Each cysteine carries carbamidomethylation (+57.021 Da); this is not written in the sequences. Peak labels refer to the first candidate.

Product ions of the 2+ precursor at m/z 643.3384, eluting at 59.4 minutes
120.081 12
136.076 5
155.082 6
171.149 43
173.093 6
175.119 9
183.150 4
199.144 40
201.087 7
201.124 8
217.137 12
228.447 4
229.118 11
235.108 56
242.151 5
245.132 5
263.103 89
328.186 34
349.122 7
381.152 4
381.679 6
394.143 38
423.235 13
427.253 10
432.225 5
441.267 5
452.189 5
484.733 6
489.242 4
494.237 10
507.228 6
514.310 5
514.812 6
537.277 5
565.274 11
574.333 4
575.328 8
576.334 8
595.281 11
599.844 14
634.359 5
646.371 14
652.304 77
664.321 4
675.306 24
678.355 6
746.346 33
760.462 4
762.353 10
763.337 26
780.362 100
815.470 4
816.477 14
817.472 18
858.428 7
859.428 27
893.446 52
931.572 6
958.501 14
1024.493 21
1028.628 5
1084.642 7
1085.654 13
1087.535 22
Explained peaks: 432.225: y3, 489.242: y4, 675.306: y6, 746.346: y7, 859.428: y8, 958.501: y9, 1087.535: y10, 199.144: b2, 328.186: b3, 427.253: b4, 171.149: a2, 242.151: int. LAG, 381.152: int. GEGH, 441.267: int. VEVL, 136.076: Y immonium
Putative IDs:
- VVEVLAGEGHLY: 90%
Modified residues: none; Calculated mass: 1284.6714 Da; Mass error: -7.1 ppm; Matched intensity: 26%; Bond coverage: 7 of 11; Protein: Fatty acid synthase (Fasn, P12785); Termini: one end was not made by the enzyme; Order not shown by the fragments: G7-E8, H10-Y12

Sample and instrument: Organism: Rattus norvegicus. Decellularized scaffolds trypsin-digested; peptides separated on EASY-nLC 1000 nano-UHPLC, NSI ionization, analysed label-free (4D) on Orbitrap Exploris 480. Experimental condition: material: decellularized polycaprolactone fiber reinforced biotube. Enzymatic digestion was performed using trypsin. Note that fragmentation was by HCD.